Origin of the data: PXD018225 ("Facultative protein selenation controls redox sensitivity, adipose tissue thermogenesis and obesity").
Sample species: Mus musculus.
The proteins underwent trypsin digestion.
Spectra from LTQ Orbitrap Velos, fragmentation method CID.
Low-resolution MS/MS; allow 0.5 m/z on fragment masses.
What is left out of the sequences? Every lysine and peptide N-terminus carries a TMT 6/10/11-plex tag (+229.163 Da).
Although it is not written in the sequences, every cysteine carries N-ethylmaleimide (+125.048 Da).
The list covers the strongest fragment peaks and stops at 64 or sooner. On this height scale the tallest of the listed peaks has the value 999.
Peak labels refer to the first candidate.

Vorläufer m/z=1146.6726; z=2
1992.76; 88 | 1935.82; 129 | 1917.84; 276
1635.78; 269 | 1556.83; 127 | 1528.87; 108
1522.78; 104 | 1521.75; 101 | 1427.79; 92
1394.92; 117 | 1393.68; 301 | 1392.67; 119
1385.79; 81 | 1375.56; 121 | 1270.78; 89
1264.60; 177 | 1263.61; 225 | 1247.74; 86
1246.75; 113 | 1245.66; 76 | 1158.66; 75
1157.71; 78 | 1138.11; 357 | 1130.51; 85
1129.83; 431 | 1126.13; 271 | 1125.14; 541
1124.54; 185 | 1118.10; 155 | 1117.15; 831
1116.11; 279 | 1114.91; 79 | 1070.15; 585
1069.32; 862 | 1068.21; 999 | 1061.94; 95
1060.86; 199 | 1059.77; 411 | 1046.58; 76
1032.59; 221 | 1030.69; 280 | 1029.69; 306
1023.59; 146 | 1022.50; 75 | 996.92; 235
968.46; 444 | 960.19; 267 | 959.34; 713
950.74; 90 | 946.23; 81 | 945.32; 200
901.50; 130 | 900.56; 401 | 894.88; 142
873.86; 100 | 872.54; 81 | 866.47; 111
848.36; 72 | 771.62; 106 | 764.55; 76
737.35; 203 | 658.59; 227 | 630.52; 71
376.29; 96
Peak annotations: [(376.29, "y1 +K"), (737.35, "y4 +TME"), (866.47, "y5 +E"), (1022.50, "y6 +R"), (1263.61, "y8 +QL"), (1392.67, "y9 +E"), (1521.75, "y10 +E"), (658.59, "b2 +AK"), (771.62, "b3 +L"), (900.56, "b4 +E"), (1029.69, "b5 +E"), (1157.71, "b6 +Q"), (1270.78, "b7 +L"), (959.34, "b12(2+)"), (848.36, "y5-18"), (1245.66, "y8-18"), (630.52, "a2"), (872.54, "a4"), (1138.11, "prec-18(2+)"), (901.50, "b4+i"), (1264.60, "y8+i"), (1522.78, "y10+i")]
Top candidate: AKLEEQLRETMEK
Certainty: 0.99
Also possible: -
Formula: C91[13C]12H177N22[15N]3O30S; Precursor error: +7.8 ppm; Intensity explained: 27%; Organism: Mus musculus; Precursor neutral mass: 2291.331 Da; Order taken from the database: A1-K2, T10-E12